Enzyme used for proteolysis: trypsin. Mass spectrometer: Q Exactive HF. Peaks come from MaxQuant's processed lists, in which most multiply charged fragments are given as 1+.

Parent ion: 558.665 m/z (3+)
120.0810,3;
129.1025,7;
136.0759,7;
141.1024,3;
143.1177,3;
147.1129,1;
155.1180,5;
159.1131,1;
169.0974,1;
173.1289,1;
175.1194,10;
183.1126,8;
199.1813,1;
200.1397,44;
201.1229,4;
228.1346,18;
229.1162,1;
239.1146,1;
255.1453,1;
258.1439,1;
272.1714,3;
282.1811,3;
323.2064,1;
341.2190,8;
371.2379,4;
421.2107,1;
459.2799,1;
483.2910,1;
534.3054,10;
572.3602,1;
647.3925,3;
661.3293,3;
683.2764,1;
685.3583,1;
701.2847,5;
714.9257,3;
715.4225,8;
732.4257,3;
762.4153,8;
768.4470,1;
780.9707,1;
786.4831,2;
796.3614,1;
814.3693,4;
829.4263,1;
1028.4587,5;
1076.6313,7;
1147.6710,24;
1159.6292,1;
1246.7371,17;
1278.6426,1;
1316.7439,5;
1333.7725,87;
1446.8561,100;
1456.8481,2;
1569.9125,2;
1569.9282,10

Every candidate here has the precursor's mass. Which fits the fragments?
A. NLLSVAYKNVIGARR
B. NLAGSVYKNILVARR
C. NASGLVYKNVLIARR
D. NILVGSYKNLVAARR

A, peptide NLLSVAYKNVIGARR. Tally of matched b and y ions: 10 for A, 3 for B, 2 for C and 6 for D.

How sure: 99%
Explained peaks: 136.0759 is imm Y | 173.1289 is int LS-CO | 175.1194 is y1 | 183.1126 is int LS-H2O | 200.1397 is a2 | 201.1229 is int LS | 228.1346 is b2 | 258.1439 is int SVA | 323.2064 is b3-H2O | 341.2190 is b3 | 421.2107 is int SVAY | 459.2799 is y4 | 572.3602 is y5 | 714.9257 is y13-H2O++ | 715.4225 is y13-NH3++ | 768.4470 is y7-NH3 | 1076.6313 is y9 | 1147.6710 is y10 | 1246.7371 is y11 | 1316.7439 is y12-NH3 | 1333.7725 is y12 | 1446.8561 is y13